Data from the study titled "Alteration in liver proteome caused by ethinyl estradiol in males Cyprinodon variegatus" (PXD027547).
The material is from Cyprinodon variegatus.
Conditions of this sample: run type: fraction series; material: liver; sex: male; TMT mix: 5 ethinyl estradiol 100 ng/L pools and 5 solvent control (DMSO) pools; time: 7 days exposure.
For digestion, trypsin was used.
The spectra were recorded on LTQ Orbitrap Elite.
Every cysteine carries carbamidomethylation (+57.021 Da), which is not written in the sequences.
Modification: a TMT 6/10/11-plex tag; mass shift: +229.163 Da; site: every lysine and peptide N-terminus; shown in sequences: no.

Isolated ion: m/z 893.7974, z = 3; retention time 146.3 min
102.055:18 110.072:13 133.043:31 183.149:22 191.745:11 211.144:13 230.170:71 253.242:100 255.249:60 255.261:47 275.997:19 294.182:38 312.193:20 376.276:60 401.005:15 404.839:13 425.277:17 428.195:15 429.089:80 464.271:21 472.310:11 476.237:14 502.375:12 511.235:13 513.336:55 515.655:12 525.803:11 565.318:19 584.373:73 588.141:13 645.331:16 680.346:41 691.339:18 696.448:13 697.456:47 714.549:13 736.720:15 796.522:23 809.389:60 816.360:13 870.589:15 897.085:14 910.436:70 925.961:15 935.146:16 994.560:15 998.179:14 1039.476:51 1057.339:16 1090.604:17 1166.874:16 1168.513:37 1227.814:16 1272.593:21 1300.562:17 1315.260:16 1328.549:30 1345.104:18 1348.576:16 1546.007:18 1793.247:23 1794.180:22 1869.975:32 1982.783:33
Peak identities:
376.28 → y1 +K
513.34 → y2 +H
584.37 → y3 +A
697.46 → y4 +L
796.52 → y5 +V
464.27 → b2 +YA
565.32 → b3 +T
680.35 → b4 +D
809.39 → b5 +E
910.44 → b6 +T
1039.48 → b7 +E
1168.51 → b8 +E
1328.55 → b9 +C
1300.56 → a9
294.18 → int PLT-H2O
312.19 → int PLT
425.28 → int PLTI
102.06 → imm. E
110.07 → imm. H
133.04 → imm. C(cam)
230.17 → cleaved tag
Candidate sequences:
1. YATDETEECMPLTIVLAHK 0.99
Mods: only the fixed ones
Elemental formula: C112[13C]8H193N25[15N]2O37S2
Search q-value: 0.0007